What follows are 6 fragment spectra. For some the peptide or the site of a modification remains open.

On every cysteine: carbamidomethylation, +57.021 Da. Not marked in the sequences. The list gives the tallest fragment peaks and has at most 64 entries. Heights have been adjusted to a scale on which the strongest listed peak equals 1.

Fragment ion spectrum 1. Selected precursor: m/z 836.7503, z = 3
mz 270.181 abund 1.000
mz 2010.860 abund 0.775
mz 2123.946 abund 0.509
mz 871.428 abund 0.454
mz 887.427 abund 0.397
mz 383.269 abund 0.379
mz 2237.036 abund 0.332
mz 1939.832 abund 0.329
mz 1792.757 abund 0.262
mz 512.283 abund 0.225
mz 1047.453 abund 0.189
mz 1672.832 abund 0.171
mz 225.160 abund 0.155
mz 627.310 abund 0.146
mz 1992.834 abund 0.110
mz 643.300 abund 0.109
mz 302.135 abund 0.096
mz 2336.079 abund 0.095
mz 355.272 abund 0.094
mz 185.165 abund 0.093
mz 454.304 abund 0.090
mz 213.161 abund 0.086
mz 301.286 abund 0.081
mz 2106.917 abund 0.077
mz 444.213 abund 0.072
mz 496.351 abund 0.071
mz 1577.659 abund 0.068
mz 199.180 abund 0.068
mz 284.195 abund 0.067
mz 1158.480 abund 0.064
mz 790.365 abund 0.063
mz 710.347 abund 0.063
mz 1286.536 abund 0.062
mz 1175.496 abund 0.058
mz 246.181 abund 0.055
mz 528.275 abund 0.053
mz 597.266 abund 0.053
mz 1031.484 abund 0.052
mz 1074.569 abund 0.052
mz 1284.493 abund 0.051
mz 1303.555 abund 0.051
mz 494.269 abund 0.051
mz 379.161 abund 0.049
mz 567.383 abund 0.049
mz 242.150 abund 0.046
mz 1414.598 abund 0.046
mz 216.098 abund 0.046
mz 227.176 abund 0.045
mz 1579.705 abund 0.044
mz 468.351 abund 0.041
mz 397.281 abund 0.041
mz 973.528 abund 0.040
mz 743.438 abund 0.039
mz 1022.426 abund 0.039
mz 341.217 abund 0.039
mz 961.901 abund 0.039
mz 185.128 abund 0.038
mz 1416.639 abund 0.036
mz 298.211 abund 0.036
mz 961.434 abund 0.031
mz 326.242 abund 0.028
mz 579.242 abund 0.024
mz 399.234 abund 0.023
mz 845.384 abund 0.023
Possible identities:
#1 GLVLIAFSQYLQQCPFDEH(+15.99)VK (moderate, 70%)
#2 something unlisted (very weak, 30%)
Measured neutral mass: 2507.229 Da
Annotated peaks: 270.181 = b3, 887.427 = y7, 383.269 = b4, 1047.453 = y8, 643.300 = y5, 444.213 = y7^2, 496.351 = b5, 1158.480 = y9-NH3, 790.365 = y6, 1286.536 = y10-NH3, 1175.496 = y9, 246.181 = y2, 528.275 = y4, 1303.555 = y10, 379.161 = int(SQY), 567.383 = b6, 1579.705 = y12, 468.351 = a5, 397.281 = int(VLIA), 1416.639 = y11, 298.211 = int(LIA), 326.242 = int(LVL), 579.242 = y9-H2O^2, 399.234 = y3, 845.384 = y13-H2O^2

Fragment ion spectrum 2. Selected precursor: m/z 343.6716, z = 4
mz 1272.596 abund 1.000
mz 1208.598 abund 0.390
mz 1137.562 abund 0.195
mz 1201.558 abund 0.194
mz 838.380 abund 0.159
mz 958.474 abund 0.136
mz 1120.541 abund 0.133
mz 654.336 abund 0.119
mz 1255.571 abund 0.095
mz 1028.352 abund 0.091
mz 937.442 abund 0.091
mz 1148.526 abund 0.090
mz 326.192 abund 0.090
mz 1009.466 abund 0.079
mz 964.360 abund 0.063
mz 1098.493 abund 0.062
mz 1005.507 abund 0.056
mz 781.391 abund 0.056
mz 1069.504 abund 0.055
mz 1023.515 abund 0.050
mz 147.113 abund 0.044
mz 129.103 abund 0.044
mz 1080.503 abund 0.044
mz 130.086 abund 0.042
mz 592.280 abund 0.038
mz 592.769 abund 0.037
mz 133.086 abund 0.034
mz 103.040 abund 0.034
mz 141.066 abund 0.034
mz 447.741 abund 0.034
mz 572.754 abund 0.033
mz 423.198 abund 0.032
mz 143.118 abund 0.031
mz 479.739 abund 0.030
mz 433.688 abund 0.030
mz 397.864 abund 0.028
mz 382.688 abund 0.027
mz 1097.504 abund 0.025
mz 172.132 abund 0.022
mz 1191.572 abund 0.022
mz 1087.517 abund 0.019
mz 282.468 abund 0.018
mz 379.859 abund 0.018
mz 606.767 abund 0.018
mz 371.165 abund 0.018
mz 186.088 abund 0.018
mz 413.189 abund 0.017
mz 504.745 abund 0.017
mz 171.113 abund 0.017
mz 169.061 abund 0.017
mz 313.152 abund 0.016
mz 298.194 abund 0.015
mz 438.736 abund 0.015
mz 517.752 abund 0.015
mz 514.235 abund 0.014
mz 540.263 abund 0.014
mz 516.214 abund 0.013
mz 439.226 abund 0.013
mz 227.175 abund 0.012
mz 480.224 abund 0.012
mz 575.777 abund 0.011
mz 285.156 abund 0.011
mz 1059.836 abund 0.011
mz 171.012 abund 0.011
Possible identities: unidentified
Measured neutral mass: 1370.657 Da

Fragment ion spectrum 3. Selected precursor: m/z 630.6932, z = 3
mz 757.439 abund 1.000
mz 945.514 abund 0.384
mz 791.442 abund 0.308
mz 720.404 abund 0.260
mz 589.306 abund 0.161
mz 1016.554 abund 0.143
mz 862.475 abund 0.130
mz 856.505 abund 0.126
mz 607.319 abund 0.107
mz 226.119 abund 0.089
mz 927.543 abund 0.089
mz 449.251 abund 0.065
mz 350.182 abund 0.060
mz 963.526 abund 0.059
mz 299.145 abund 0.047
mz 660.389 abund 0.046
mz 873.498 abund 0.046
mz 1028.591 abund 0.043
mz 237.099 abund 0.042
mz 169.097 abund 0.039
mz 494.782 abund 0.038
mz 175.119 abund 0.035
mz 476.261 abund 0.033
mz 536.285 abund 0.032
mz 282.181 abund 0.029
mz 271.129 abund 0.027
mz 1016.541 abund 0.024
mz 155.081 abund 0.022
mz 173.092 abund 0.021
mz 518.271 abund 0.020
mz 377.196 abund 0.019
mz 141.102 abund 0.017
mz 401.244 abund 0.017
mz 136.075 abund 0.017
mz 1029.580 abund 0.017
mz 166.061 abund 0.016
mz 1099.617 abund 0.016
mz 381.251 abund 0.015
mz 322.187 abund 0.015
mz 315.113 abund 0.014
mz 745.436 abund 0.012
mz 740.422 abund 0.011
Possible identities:
#1 (+27.99)-HAIVSAIAATAVPALVMAR (strong, 85%)
#2 something unlisted (very weak, 15%)
Measured neutral mass: 1889.058 Da
Annotated peaks: 757.439 = y7, 945.514 = b10-H2O, 791.442 = b8, 720.404 = b7, 589.306 = b6-H2O, 1016.554 = b11-H2O, 862.475 = b9, 856.505 = y8, 607.319 = b6, 927.543 = y9, 449.251 = b4, 350.182 = b3, 963.526 = b10, 660.389 = y6, 1028.591 = y10, 237.099 = b2, 169.097 = int(PA), 175.119 = y1, 476.261 = y4, 536.285 = b5, 282.181 = int(PAL), 155.081 = int(AT-H2O), 173.092 = int(AT), 518.271 = b5-H2O, 377.196 = y3, 141.102 = int(PA-CO), 166.061 = b1, 381.251 = int(VPAL), 322.187 = a3

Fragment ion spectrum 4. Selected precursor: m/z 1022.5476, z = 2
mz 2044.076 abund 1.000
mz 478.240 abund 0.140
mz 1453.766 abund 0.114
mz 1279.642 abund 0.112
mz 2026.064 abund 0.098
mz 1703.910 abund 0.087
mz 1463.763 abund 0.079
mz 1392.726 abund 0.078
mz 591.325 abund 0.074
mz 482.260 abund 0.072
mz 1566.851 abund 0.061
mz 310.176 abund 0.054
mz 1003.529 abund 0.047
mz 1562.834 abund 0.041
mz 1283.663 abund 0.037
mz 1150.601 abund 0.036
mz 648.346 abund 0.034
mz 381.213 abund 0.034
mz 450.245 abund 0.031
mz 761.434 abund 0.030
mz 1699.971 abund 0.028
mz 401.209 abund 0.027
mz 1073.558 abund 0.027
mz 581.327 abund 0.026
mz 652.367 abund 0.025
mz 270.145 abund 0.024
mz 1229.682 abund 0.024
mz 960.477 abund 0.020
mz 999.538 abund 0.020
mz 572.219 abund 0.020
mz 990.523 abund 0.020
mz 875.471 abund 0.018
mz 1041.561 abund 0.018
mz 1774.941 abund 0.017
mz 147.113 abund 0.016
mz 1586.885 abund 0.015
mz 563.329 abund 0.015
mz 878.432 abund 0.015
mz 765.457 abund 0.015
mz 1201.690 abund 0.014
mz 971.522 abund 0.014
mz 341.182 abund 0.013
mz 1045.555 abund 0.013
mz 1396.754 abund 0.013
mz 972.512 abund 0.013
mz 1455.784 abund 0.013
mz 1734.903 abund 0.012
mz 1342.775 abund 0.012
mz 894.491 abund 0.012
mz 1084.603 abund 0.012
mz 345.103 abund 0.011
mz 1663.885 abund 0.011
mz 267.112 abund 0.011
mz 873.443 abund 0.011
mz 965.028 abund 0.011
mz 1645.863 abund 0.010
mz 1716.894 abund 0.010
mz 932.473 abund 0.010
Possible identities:
#1 (+27.99)-LGAAHLGLNQFELAVTAYK (strong, 85%)
#2 something unlisted (very weak, 15%)
Measured neutral mass: 2043.081 Da
Annotated peaks: 2044.076 = precursor, 478.240 = b5, 1453.766 = y13, 1279.642 = b12, 1703.910 = y15, 1463.763 = b14, 1392.726 = b13, 591.325 = b6, 482.260 = y4, 1566.851 = y14, 310.176 = y2, 1003.529 = b10, 1562.834 = b15, 1283.663 = y11, 1150.601 = b11, 648.346 = b7, 381.213 = y3, 450.245 = a5, 761.434 = b8, 581.327 = y5, 652.367 = y6, 270.145 = b3, 875.471 = b9, 1041.561 = y9, 1774.941 = y16, 147.113 = y1, 563.329 = a6, 765.457 = y7, 341.182 = b4, 1396.754 = y12, 1734.903 = b17, 894.491 = y8, 1663.885 = b16, 1645.863 = b16-H2O, 1716.894 = b17-H2O

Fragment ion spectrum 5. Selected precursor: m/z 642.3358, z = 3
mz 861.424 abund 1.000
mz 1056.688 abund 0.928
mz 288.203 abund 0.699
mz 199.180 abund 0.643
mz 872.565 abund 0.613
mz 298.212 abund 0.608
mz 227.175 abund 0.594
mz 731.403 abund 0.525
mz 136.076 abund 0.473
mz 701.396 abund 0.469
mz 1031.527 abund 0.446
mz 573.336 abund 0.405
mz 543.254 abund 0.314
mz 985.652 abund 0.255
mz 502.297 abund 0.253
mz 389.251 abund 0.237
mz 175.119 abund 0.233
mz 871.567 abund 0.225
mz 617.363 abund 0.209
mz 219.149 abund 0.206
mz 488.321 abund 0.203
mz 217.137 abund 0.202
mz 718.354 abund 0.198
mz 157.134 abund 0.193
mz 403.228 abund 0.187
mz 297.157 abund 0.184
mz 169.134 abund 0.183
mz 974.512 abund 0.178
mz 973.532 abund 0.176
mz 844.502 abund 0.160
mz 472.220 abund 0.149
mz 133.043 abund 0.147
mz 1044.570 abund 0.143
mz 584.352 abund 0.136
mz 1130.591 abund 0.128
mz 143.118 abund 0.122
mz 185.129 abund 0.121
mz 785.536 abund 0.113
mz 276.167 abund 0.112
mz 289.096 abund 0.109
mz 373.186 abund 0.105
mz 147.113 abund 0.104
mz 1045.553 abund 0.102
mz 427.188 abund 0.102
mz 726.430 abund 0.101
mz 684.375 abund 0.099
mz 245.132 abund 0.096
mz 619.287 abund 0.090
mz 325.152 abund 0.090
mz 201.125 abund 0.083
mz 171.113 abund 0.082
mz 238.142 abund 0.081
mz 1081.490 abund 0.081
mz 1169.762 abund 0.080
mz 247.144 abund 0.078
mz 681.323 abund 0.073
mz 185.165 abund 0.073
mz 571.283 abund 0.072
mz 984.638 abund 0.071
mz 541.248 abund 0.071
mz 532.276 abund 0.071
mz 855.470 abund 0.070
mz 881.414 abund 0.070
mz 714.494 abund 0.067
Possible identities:
#1 FVAD(-18.01)GVFYAELNEVLTR (strong, 85%)
#2 something unlisted (very weak, 15%)
Measured neutral mass: 1923.986 Da
Annotated peaks: 731.403 = y6, 136.076 = imm(Y), 389.251 = y3, 175.119 = y1, 617.363 = y5, 219.149 = a2, 488.321 = y4, 718.354 = b7, 973.532 = y8, 844.502 = y7, 472.220 = b5, 1044.570 = y9, 276.167 = y2, 325.152 = int(VAD(-18.01)G), 1081.490 = b10, 247.144 = b2, 571.283 = b6, 881.414 = b8

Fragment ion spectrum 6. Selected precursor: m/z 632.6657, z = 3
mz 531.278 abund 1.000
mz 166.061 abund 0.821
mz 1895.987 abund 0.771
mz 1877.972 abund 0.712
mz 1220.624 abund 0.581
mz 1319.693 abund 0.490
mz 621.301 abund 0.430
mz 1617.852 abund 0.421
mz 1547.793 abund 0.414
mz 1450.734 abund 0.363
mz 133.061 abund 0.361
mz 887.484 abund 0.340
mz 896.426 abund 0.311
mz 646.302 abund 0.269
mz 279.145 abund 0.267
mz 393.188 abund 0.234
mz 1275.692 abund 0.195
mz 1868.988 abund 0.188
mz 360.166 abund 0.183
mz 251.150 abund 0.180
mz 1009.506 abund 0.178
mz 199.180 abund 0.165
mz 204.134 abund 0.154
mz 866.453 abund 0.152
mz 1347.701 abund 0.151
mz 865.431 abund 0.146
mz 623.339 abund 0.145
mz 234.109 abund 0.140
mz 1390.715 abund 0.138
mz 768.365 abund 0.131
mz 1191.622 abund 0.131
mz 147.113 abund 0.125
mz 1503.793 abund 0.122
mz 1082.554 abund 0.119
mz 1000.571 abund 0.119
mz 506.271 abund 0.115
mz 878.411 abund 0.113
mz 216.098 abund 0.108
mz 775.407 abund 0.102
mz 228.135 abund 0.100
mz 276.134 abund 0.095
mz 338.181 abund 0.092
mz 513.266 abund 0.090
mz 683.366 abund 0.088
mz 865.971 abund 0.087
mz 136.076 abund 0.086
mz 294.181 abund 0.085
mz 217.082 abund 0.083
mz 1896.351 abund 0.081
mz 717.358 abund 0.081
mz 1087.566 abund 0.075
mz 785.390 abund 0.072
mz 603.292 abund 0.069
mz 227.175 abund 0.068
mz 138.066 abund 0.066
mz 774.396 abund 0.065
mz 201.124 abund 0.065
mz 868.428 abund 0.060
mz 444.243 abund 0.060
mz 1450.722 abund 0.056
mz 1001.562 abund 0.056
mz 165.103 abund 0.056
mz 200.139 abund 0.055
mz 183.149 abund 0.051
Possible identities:
#1 (+27.99)-HLNLDFQLIKDPETGK (strong, 85%)
#2 something unlisted (very weak, 15%)
Measured neutral mass: 1894.975 Da
Annotated peaks: 531.278 = y5, 166.061 = b1, 1895.987 = precursor, 621.301 = b5, 1617.852 = y14, 887.484 = y8, 896.426 = b7, 646.302 = y6, 279.145 = b2, 393.188 = b3, 1275.692 = y11, 251.150 = a2, 1009.506 = b8, 199.180 = int(LI-CO), 204.134 = y2, 866.453 = b15-H2O^2, 1347.701 = b11-H2O, 1390.715 = y12, 768.365 = b6, 147.113 = y1, 1503.793 = y13, 1000.571 = y9, 506.271 = b4, 878.411 = b7-H2O, 228.135 = int(LN), 276.134 = int(FQ), 513.266 = y5-H2O, 683.366 = b11^2, 865.971 = y15^2, 603.292 = b5-H2O, 227.175 = int(LI), 138.066 = a1, 774.396 = y7, 868.428 = a7, 444.243 = y8^2, 200.139 = int(LN-CO)

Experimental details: This one is from Arabidopsis thaliana. Enzyme: trypsin. Acquisition was done on Q Exactive HF. Where isotope peaks gave a fragment's charge, it was converted to its singly charged m/z.